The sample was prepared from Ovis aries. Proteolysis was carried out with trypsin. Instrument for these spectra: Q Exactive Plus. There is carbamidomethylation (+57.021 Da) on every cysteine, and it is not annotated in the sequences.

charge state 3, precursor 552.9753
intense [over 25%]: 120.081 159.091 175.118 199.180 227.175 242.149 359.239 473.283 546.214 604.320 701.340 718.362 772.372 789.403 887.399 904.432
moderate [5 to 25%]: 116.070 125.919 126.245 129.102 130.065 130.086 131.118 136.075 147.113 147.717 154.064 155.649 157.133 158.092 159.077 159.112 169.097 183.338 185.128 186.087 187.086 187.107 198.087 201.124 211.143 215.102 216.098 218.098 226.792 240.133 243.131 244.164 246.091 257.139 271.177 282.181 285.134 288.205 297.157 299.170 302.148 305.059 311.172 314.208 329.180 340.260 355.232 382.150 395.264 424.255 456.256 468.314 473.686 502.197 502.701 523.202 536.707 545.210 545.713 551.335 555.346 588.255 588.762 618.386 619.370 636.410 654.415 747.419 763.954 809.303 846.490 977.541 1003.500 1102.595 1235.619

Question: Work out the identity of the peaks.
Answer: 175.118 y1+, 288.205 y2+, 359.239 y3+, 473.283 y4+, 604.320 y5+, 718.362 y6+, 789.403 y7+, 904.432 y8+, 1003.500 y9+, 227.175 b2+, 340.260 b3+, 468.314 b4+, 555.346 b5+, 654.415 b6+, 158.092 y1-NH3+, 271.177 y2-NH3+, 456.256 y4-NH3+, 701.340 y6-NH3+, 772.372 y7-NH3+, 887.399 y8-NH3+, 636.410 b6-H2O+, 199.180 a2+, 157.133 AL-CO internal, 159.112 SV-CO internal, 169.097 SV-H2O internal, 185.128 AL internal, 186.087 AN internal, 187.107 SV internal, 198.087 QS-H2O internal, 215.102 VD internal, 216.098 QS internal, 218.098 NM-CO internal, 242.149 LQ internal, 246.091 NM internal, 299.170 NAL internal, 311.172 LQS-H2O internal, 329.180 LQS internal, 355.232 LLQ internal

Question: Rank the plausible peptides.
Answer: LLLQSVVDANMNALR
Estimated confidence: firm, 99%
Not ruled out: n/a

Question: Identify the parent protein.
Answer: Mannosidase beta (MANBA, A0AC11BGC5), residues 374 to 388; it is shared, with other genes numbering 1.

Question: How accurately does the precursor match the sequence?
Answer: The calculated m/z is 552.9749, so the error is +0.7 ppm.

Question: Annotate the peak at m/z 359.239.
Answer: m/z 359.239, ion y3+, the last 3 residues (ALR), charge 1+.

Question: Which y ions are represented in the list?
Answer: y1, y2, y3, y4, y5, y6, y7, y8 and y9.